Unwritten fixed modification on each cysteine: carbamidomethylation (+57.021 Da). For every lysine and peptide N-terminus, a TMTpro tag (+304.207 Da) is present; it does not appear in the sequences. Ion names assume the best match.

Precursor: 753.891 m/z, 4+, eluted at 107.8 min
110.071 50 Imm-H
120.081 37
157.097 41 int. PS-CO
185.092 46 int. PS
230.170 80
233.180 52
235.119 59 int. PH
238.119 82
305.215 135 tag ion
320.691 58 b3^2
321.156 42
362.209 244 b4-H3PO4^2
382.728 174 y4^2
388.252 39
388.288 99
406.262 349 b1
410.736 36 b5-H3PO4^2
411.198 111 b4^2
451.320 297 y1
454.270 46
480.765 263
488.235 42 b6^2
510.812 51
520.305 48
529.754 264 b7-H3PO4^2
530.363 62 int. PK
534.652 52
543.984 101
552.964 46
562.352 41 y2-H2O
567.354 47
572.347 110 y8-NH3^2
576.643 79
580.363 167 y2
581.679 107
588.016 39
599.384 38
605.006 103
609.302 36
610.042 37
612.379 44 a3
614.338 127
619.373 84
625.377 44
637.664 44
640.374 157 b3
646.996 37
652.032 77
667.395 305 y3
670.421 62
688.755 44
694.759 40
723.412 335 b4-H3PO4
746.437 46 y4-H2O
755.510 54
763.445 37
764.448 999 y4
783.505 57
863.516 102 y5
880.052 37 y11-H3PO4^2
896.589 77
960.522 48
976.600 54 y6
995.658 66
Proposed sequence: TPHT[Phospho]PGT[Phospho]PKS[Phospho]AILVPSEK [0.99]
PTMs: phosphorylation on T4, phosphorylation on T7 and phosphorylation on S10; Formula: C107[13C]21H216N25[15N]6O44P3; Calculated mass: 3011.5357 Da; Explained intensity: 64%; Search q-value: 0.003; Observed mass: 3011.535 Da

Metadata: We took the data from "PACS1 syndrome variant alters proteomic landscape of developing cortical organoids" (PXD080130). The sample derives from Homo sapiens. Experimental condition: material: cortical organoids. enzyme=trypsin. Data were collected with HCD fragmentation on Orbitrap Fusion Lumos.